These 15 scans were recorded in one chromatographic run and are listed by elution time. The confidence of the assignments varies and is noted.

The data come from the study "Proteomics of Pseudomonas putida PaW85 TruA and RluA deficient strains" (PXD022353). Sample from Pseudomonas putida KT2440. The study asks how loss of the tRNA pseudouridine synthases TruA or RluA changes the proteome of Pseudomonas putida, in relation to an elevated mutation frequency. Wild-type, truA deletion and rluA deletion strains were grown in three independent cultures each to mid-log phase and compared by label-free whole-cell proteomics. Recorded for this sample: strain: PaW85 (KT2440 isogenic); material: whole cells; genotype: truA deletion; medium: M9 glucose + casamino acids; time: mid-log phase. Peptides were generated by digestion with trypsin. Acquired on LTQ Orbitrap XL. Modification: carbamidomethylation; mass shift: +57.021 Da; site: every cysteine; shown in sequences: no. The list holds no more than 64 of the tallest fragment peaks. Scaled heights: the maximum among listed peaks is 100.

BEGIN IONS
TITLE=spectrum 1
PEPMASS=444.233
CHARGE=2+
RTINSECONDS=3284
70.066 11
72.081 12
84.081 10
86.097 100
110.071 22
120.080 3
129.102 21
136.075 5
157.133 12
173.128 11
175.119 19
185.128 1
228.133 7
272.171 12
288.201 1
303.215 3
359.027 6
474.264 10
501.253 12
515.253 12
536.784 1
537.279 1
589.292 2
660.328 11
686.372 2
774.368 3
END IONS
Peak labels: y1 +R at 175.119 | y2 +L at 288.201 | y4 +GE at 474.264 | y5 +D at 589.292 | y6 +A at 660.328 | y7 +N at 774.368 | b2 +LN at 228.133 | L/I immonium at 86.097
Putative peptide: LNADGELR, probability 0.99
Modifications: none
Calculated monoisotopic mass: 886.4508 Da
Share of listed intensity explained: 49%
Protein's organism: Pseudomonas putida
Stretches of unproven order: G5-E6

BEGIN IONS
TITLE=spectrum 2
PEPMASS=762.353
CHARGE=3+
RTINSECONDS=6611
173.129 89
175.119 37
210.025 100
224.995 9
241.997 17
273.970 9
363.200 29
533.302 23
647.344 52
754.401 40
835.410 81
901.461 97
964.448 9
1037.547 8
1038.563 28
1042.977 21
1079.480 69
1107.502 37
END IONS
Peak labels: y1 +R at 175.119 | y3 +ST at 363.200 | y5 +GL at 533.302 | y6 +N at 647.344 | y8 +GM at 835.410 | y9 +E at 964.448 | y10 +D at 1079.480 | y19(2+) at 1042.977 | b10 at 1107.502 | a2 at 173.129
Putative peptide: SIQEYRDSAGVDEGMNGLSTR, probability 0.90
Modifications: none
Calculated monoisotopic mass: 2284.0390 Da
Share of listed intensity explained: 59%
Protein's organism: Pseudomonas putida
Stretches of unproven order: S1-I2, Q3-G10, G14-M15, G17-L18, S19-T20

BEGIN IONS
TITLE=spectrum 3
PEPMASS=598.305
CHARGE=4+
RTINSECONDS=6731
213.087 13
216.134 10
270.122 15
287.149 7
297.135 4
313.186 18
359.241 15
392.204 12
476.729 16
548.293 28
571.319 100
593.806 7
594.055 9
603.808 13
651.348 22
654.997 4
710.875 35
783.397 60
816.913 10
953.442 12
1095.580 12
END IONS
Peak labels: y3 +IAR at 359.241 | y5 +PD at 571.319 | y7 +PD at 783.397 | y7(2+) at 392.204 | y10 +PSK at 1095.580 | y10(2+) at 548.293 | y13(2+) +PVE at 710.875 | y15(2+) +PD at 816.913 | y18(3+) +SDK at 654.997 | y11-H2O(2+) at 603.808 | b2-H2O at 297.135 | b8-NH3 at 953.442 | b8-H2O(2+) at 476.729 | a2 at 287.149 | precursor-H2O(4+) at 593.806 | precursor-NH3(4+) at 594.055 | int(PD) at 213.087 | int(SK) at 216.134 | int(PSK) at 313.186
Putative peptide: QWLSDKPDPVEPSKPDPDIAR, probability 0.90
Modifications: none
Calculated monoisotopic mass: 2389.1914 Da
Share of listed intensity explained: 91%
Protein's organism: Pseudomonas putida
Stretches of unproven order: Q1-L3, S4-K6, P7-D8, P9-E11, P12-K14, P15-D16, P17-D18, I19-R21

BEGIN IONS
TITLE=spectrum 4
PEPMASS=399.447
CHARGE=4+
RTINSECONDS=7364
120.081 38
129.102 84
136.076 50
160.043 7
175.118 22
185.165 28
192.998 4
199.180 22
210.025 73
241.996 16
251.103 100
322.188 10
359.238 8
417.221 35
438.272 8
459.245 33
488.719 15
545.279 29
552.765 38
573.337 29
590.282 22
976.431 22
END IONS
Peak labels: y1 +R at 175.118 | y2 +F at 322.188 | y3 +H at 459.245 | y4 +M at 590.282 | y8 at 976.431 | y8(2+) at 488.719 | y9(2+) +K at 552.765 | a2 at 251.103 | F immonium at 120.081 | Y immonium at 136.076
Putative peptide: DYIVKDGDVMHFR, probability 0.99
Modifications: none
Calculated monoisotopic mass: 1593.7610 Da
Share of listed intensity explained: 50%
Protein's organism: Pseudomonas putida
Stretches of unproven order: D1-V4, D6-V9

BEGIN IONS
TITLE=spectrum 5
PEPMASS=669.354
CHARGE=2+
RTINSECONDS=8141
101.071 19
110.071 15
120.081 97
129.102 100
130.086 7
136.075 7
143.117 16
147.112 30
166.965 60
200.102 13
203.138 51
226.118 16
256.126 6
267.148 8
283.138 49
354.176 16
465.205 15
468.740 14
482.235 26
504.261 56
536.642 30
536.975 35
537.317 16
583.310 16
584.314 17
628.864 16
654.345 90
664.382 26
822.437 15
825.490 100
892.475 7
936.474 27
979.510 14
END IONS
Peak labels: y2 +LA at 203.138 | b3 +SPA at 256.126 | b6 +LDV at 583.310 | b7 +A at 654.345 | b9 +PA at 822.437 | b10 +N at 936.474 | int(PAN) at 283.138 | int(APAN) at 354.176 | int(PANAQ) at 482.235 | Q immonium at 101.071
Putative peptide: SPALDVAPANAQLA, probability 0.90
Modifications: none
Calculated monoisotopic mass: 1336.6987 Da
Share of listed intensity explained: 31%
Protein's organism: Pseudomonas putida
Stretches of unproven order: S1-A3, L4-V6, P8-A9, A11-Q12, L13-A14

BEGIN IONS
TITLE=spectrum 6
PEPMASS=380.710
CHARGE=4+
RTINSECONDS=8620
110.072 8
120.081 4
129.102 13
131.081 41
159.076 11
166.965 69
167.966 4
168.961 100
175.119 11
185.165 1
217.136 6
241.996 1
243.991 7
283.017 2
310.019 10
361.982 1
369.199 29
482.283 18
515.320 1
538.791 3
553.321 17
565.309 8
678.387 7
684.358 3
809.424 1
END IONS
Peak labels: y1 +R at 175.119 | y3 +GH at 369.199 | y4 +L at 482.283 | y5 +A at 553.321 | y6 +M at 684.358 | y10(2+) at 538.791 | b2 +SA at 159.076 | a2 at 131.081 | H immonium at 110.072
Putative peptide: SAATIHAALMALGHR, probability 0.99
Modifications: none
Calculated monoisotopic mass: 1518.8089 Da
Share of listed intensity explained: 37%
Protein's organism: Pseudomonas putida
Stretches of unproven order: S1-A2, A3-I5, H6-L9, G13-H14

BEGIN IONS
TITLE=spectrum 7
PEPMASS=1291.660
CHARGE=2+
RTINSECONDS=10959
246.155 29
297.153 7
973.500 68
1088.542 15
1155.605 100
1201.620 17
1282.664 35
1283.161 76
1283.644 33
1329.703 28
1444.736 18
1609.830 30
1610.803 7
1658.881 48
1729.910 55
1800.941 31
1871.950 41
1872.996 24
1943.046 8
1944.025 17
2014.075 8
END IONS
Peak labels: y2 +AR at 246.155 | y11 at 973.500 | y12 +D at 1088.542 | y13 +L at 1201.620 | y14 +K at 1329.703 | y15 +D at 1444.736 | y17 +TL at 1658.881 | y18 +A at 1729.910 | y19 +A at 1800.941 | y20 +A at 1871.950 | y21 +A at 1943.046 | y22 +A at 2014.075 | y25(2+) +PAQ at 1155.605 | b17 at 1609.830 | precursor-H2O(2+) at 1282.664 | precursor-NH3(2+) at 1283.161
Putative peptide: GNTPAQAAAAATLDKLDSAGGAAALEAR, probability 0.90
Modifications: none
Calculated monoisotopic mass: 2581.3096 Da
Share of listed intensity explained: 87%
Protein's organism: Pseudomonas putida
Stretches of unproven order: G1-T3, P4-Q6, T12-L13, S18-E26, A27-R28

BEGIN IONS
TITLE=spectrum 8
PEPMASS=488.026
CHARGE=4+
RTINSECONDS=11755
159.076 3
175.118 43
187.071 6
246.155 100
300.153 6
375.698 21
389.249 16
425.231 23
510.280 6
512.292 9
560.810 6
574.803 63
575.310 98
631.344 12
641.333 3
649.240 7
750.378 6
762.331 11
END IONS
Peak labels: y1 +R at 175.118 | y3 +TI at 389.249 | y5 +GE at 575.310 | b6 at 750.378 | b6(2+) at 375.698 | b7(2+) +V at 425.231 | b9(2+) +LG at 510.280 | b10(2+) +E at 574.803 | b11(2+) +L at 631.344 | int(GE-CO) at 159.076 | int(GE) at 187.071 | int(LGE) at 300.153
Putative peptide: LREDVHVLGELLGETIR, probability 0.99
Modifications: none
Calculated monoisotopic mass: 1948.0742 Da
Share of listed intensity explained: 69%
Protein's organism: Pseudomonas putida
Stretches of unproven order: L1-H6, L8-G9, G13-E14, T15-I16

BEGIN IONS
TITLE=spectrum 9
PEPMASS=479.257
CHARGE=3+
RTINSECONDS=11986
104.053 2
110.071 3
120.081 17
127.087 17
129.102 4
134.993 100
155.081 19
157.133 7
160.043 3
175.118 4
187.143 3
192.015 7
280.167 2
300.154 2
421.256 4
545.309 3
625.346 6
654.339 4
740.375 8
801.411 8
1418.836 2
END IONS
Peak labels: y1 +R at 175.118 | y3 +VF at 421.256 | y5 +GF at 625.346 | y6 +D at 740.375 | b3 +ALD at 300.154 | a2 at 157.133 | F immonium at 120.081
Putative peptide: ALDPVTVDGFVFR, probability 0.90
Modifications: none
Calculated monoisotopic mass: 1434.7507 Da
Share of listed intensity explained: 21%
Protein's organism: Pseudomonas putida
Stretches of unproven order: A1-D3, P4-V7, G9-F10, V11-F12

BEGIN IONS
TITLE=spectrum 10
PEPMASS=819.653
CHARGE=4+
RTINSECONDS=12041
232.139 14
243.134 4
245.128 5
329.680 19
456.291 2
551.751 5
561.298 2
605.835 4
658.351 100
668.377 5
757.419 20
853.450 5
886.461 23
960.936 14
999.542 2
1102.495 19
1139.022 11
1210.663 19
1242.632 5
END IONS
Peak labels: y2 +GR at 232.139 | y5 +TLD at 561.298 | y6 +P at 658.351 | y6(2+) at 329.680 | y7 +V at 757.419 | y8 +E at 886.461 | y9 +L at 999.542 | y12 +GGE at 1242.632 | b9 at 1102.495 | b9(2+) at 551.751 | b17(2+) at 960.936 | b21(2+) at 1139.022 | int(EL) at 243.134
Putative peptide: DGKHLYCEVPISYTDAALGGELEVPTLDGR, probability 0.90
Modifications: only the fixed ones
Calculated monoisotopic mass: 3274.5816 Da
Share of listed intensity explained: 86%
Protein's organism: Pseudomonas putida
Stretches of unproven order: D1-V9, P10-A17, G19-E21, T26-D28, G29-R30

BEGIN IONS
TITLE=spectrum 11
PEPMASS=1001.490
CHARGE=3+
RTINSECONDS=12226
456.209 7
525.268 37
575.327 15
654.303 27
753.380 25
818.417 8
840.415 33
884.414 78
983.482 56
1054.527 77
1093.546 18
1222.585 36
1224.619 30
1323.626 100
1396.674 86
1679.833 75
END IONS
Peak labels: y4 at 525.268 | y5 +E at 654.303 | y6 +V at 753.380 | y7 +M at 884.414 | y8 +V at 983.482 | y9 +A at 1054.527 | y11 +GL at 1224.619 | y13 +GD at 1396.674 | y16 +PSV at 1679.833 | y16(2+) at 840.415 | b5 at 575.327 | b7 +EN at 818.417 | b9 +FQ at 1093.546 | b10 +E at 1222.585 | b11 +T at 1323.626 | int(QETP) at 456.209
Putative peptide: GRYVVENFQETPSVGDGLAVMVESYQK, probability 0.99
Modifications: none
Calculated monoisotopic mass: 3001.4491 Da
Share of listed intensity explained: 100%
Protein's organism: Pseudomonas putida
Stretches of unproven order: G1-V5, E6-N7, F8-Q9, P12-V14, G15-D16, G17-L18, S24-K27

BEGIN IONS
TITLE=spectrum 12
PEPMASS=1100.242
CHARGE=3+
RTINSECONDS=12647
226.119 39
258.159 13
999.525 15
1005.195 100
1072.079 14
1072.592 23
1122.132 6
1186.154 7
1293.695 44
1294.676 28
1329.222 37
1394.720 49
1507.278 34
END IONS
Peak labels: y20(2+) at 1072.079 | y22(2+) +EV at 1186.154 | y25(2+) +GSA at 1293.695 | y26(2+) +A at 1329.222 | y27(2+) +M at 1394.720 | y29(2+) +PQ at 1507.278 | y29(3+) at 1005.195 | y10-NH3 at 1072.592 | a2 at 258.159 | int(PQ) at 226.119
Putative peptide: WVPQMAGSAEVFAGIQQRPGVTYAALAPNLR, probability 0.60

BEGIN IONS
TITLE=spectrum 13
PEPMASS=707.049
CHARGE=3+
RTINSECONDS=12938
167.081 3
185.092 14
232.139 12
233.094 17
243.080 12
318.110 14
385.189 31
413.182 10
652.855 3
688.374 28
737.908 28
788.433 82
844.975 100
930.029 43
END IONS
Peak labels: y2 +GR at 232.139 | y11(2+) at 652.855 | y12(2+) +A at 688.374 | y13(2+) +V at 737.908 | y14(2+) +T at 788.433 | y15(2+) +L at 844.975 | y17(2+) +GI at 930.029 | b3 +EMG at 318.110 | b2-H2O at 243.080 | b4-H2O at 413.182 | a2 at 233.094
Putative peptide: EMGILTVAVVTRPFPFEGR, probability 0.90
Modifications: none
Calculated monoisotopic mass: 2118.1296 Da
Share of listed intensity explained: 88%
Protein's organism: Pseudomonas putida
Stretches of unproven order: E1-M2, V9-E17, G18-R19

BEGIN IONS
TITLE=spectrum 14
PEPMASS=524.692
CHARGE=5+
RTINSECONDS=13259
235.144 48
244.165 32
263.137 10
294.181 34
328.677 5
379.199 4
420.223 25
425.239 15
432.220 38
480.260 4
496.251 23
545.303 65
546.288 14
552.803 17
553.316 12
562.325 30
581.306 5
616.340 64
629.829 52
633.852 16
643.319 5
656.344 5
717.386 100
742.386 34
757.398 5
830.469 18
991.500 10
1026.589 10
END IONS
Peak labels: y2 +PK at 244.165 | y5 +HFQ at 656.344 | y5(2+) at 328.677 | y6 +T at 757.398 | y6(2+) at 379.199 | y8 +SF at 991.500 | y8(2+) at 496.251 | y9(2+) +I at 552.803 | y10(2+) +G at 581.306 | y11(2+) +P at 629.829 | y11(3+) at 420.223
Putative peptide: SGLAHVIEVLKDVPGISFTHFQPK, probability 0.90
Modifications: none
Calculated monoisotopic mass: 2618.4221 Da
Share of listed intensity explained: 26%
Protein's organism: Pseudomonas putida
Stretches of unproven order: S1-V13, S17-F18, H20-Q22, P23-K24

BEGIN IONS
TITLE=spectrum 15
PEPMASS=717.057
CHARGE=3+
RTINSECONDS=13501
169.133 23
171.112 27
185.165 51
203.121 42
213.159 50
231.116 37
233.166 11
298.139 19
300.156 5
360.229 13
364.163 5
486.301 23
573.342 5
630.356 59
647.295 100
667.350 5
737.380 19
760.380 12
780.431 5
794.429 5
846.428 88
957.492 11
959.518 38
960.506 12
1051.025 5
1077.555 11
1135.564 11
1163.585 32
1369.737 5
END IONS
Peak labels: y4 at 486.301 | y5 +S at 573.342 | y6 +G at 630.356 | y8 +ES at 846.428 | y9 +L at 959.518 | y13 at 1369.737 | b2 +VI at 213.159 | b3 +F at 360.229 | b7 at 780.431 | b10 +PAE at 1077.555 | y18-NH3(2+) at 960.506 | a2 at 185.165 | int(PAE) at 298.139
Putative peptide: VIFISGYPAEILESGSPITR, probability 0.90
Modifications: none
Calculated monoisotopic mass: 2148.1467 Da
Share of listed intensity explained: 52%
Protein's organism: Pseudomonas putida
Stretches of unproven order: V1-I2, I4-Y7, P8-E10, E13-S14, P17-R20